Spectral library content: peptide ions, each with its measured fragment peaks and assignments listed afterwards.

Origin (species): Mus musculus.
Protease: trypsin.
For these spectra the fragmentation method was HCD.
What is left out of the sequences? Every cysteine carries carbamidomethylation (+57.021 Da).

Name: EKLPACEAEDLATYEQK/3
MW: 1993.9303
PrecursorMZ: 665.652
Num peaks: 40
102.0555 259 a1
129.1024 559 y1-H2O
130.0863 175 y1-NH3
133.0431 199 imm(C(cam))
136.0757 375 imm(Y)
147.1128 215 y1
173.0923 133 AT internal
201.1233 210
237.1232 162 TY-CO internal
240.1342 503 b2-H2O
257.1604 198 y2-H2O
258.1449 455 b2
265.1181 162 TY internal
275.1713 383 y2
290.0800 138 CE internal
293.1129 150 YE internal
316.1142 126 AED internal
329.1270 173 PAC internal
353.2179 314 b3-H2O
361.1173 152 ACE internal
371.2290 348 b3
386.2034 335 y3-H2O
404.2137 195 y3
458.1705 170 PACE internal
521.3096 233 b5-H2O
529.2080 149 PACEA internal
567.2770 484 y4
668.3250 699 y5
681.3422 144 b6-H2O
699.3502 134 b6
721.3474 182 y6-H2O
739.3618 999 y6
773.2752 382
794.4413 138
828.3873 155 b7
852.4451 212 y7
967.4753 386 y8
1096.5107 136 y9
1125.4865 145 b10-H2O
1143.4962 369 b10
Conf.: almost certain, 99%

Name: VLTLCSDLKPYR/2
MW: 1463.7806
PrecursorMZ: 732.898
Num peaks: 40
101.0714 324
110.0716 168
120.0810 127
129.1024 290
130.0652 152
133.0430 118 imm(C(cam))
136.0757 619 imm(Y)
145.0716 121
159.0914 165
175.1192 516 y1
185.1648 706 a2
187.1438 276 LT-CO internal
199.1806 105
213.1597 286 b2
214.0864 116
215.1388 109 LT internal
227.1749 149
240.0975 407
296.1967 361 b3-H2O
314.2071 308 b3
351.1286 110
368.1570 313
403.2298 167
435.2354 636 y3
457.2020 135
518.2572 118
529.2337 132
541.2328 122
626.8217 122 y10^2
676.4123 463 y5
722.3477 398
791.4386 152 y6
836.3878 313
878.4724 580 y7
937.4370 319
950.5674 114
1038.5065 999 y8
1097.4725 176
1151.5870 362 y9
1252.6339 783 y10
Conf.: almost certain, 99%

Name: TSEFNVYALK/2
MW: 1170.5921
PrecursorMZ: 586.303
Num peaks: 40
102.0553 433 imm(E)
116.0710 328
120.0810 359 imm(F)
127.0503 172
129.1024 301 y1-H2O
130.0865 249 y1-NH3
136.0760 224 imm(Y)
143.0816 341
145.0609 152
147.1128 644 y1
161.0921 988 a2
171.0765 674 b2-H2O
186.1239 142 NV-CO internal
189.0870 881 b2
199.0715 197 SE-H2O internal
214.1189 159 NV internal
217.0821 238 SE internal
231.1128 133
235.1076 153 YA internal
244.1655 221
260.1968 317 y2
262.1184 298 FN internal
300.1190 485 b3-H2O
331.2337 497 y3
334.1756 131 VYA internal
361.1868 176 FNV internal
373.1512 209 EFN-H2O internal
377.1813 164 NVY internal
385.2899 226
391.1615 159 EFN internal
448.2173 207 NVYA internal
490.2294 124 EFNV internal
494.2975 999 y4
593.3660 278 y5
595.2862 138
707.4082 583 y6
854.4767 960 y7
965.5139 143 y8-H2O
983.5184 542 y8
1070.5508 221 y9
Conf.: almost certain, 99%

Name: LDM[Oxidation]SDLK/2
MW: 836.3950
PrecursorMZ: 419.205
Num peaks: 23
115.4215 86
129.1025 413 y1-H2O
130.0865 142 y1-NH3
147.1128 463 y1
149.0237 269
175.1192 88
183.1130 113
199.1802 143
201.1239 131 a2
226.6076 132
229.1182 168 b2
235.0750 111 M[Oxidation]S internal
260.1972 645 y2
350.1013 117 DM[Oxidation]S internal
401.1299 91
462.2558 109 y4
465.1296 167 DM[Oxidation]SD internal
545.2944 277 y5-CH4SO
609.2910 122 y5
610.2947 346
611.3282 130
660.3201 999 y6-CH4SO
724.3183 702 y6
Conf.: almost certain, 99%

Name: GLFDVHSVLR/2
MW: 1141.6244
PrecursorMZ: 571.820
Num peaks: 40
110.0718 135 imm(H)
120.0812 999 imm(F)
129.1027 33
136.0761 131
143.1182 545 a2
171.1132 222 b2
171.1495 41
175.1193 267 y1
187.1083 34 SV internal
212.1397 95
233.1652 328 LF-CO internal
235.1081 34 FD-CO internal
235.1444 173
237.1354 41 VH internal
255.1453 41
261.1600 178 LF internal
263.1030 145 FD internal
263.1392 115
272.1721 850
288.2033 50 y2
297.1798 45 y5-H2O^2
306.1854 171 y5^2
318.1819 73 b3
355.7189 129 y6^2
370.1142 33
387.2713 69 y3
413.2339 87 y7^2
433.2088 111 b4
474.3043 416 y4
486.7673 192 y8^2
594.3405 54 y5-NH3
611.3635 668 y5
710.4320 333 y6
813.5128 38
820.3467 41
825.4582 390 y7
919.4177 37
972.5276 353 y8
1082.4766 36
1091.5078 42
Conf.: almost certain, 99%